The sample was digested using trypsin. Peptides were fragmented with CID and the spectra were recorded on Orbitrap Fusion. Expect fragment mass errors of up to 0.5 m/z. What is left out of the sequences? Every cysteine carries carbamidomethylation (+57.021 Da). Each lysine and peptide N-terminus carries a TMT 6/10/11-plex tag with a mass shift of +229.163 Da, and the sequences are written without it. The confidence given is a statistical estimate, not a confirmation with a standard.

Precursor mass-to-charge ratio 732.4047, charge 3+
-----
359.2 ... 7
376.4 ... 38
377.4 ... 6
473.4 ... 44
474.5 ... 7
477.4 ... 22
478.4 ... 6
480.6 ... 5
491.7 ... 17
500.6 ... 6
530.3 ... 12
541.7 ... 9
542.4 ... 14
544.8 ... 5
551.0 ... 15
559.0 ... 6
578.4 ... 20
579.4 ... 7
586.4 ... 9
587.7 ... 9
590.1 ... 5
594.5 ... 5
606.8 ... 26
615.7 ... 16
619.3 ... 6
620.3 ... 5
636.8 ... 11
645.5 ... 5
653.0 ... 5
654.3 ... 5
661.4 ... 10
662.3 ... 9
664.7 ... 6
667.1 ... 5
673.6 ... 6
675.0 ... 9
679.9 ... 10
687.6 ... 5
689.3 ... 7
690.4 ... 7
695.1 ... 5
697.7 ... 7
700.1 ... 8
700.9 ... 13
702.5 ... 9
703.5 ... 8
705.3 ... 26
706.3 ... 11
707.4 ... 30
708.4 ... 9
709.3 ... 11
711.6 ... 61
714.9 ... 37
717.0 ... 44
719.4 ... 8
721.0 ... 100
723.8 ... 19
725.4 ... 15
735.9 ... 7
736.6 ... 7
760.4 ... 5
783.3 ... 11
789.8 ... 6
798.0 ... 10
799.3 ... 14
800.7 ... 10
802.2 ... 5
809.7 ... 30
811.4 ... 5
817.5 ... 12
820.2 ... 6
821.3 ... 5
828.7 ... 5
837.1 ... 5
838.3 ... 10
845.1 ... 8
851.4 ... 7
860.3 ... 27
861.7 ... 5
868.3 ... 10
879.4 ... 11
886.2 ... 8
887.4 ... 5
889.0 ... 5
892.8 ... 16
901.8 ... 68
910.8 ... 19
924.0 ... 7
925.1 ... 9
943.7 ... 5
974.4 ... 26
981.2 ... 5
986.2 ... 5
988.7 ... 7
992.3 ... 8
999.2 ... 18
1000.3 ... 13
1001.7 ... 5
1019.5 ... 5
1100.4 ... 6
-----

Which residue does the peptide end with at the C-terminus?
Lysine, symbol K.

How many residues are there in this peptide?
15 residues.

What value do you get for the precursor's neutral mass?
2194.192 Da, i.e. (m/z − 1.00728) × 3.

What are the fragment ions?
376.4	y1
477.4	y2
578.4	y3
725.4	y4
838.3	y5
799.3	b5
551.0	b8^2+
809.7	b12^2+
860.3	b13^2+
707.4	y4-18
901.8	b14-18^2+
377.4	y1 iso1
478.4	y2 iso1
579.4	y3 iso1
708.4	y4-18 iso1

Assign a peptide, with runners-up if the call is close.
{"QQEIASITEQLM(ox)TTK": "99%"}

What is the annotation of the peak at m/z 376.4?
The ion y1 gives the peak at m/z 376.4; it corresponds to the last residue (K), charge 1+.